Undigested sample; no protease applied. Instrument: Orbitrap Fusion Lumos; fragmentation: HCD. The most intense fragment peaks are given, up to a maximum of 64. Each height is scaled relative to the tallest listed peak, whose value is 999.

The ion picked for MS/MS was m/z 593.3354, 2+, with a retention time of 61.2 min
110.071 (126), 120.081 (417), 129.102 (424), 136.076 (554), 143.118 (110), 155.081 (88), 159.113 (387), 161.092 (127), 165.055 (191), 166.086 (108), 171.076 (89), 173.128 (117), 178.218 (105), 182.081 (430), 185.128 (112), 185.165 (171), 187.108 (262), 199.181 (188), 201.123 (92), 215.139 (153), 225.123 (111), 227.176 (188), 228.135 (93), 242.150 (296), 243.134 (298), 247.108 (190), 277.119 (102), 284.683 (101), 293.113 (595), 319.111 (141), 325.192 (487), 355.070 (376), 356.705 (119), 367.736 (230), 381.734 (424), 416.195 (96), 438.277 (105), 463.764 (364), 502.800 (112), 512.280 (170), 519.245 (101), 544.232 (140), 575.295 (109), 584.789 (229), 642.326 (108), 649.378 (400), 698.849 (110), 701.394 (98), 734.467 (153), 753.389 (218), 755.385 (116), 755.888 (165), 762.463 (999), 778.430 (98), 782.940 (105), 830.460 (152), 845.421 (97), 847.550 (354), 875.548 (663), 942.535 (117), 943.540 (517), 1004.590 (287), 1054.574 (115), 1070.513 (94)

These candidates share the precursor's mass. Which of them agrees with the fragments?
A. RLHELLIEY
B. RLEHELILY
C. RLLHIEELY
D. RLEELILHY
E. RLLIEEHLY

The peptide is RLHELLIEY (A). Matching the b and y ions to the spectrum gives 9 for A, 4 for B, 5 for C, 3 for D and 3 for E.

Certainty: 0.95
Fragment annotation:
m/z 182.081: y1+
m/z 649.378: b5+
m/z 325.192: b5++
m/z 762.463: b6+
m/z 381.734: b6++
m/z 875.548: b7+
m/z 438.277: b7++
m/z 1004.590: b8+
m/z 502.800: b8++
m/z 293.113: y2-H2O+
m/z 734.467: a6+
m/z 847.550: a7+
m/z 110.071: imm. H
m/z 136.076: imm. Y